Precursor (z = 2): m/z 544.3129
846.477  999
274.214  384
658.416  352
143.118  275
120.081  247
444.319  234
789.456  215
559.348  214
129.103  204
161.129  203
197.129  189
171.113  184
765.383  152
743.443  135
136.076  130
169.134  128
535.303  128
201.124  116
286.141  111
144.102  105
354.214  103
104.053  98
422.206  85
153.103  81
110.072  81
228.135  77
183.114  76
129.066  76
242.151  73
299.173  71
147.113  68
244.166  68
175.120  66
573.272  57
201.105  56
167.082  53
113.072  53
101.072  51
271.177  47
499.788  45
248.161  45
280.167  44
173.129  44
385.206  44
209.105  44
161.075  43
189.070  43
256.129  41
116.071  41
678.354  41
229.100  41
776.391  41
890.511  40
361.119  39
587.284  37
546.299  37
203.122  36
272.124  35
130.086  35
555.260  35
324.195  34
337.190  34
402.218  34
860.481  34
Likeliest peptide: none found
Precursor neutral mass: 1086.611 Da

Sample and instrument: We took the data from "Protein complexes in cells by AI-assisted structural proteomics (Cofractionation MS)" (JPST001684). The sample is from Bacillus subtilis subsp. subtilis str. 168. The sample: strain: 168. The proteins were cleaved with trypsin. For these measurements the instrument was Q Exactive.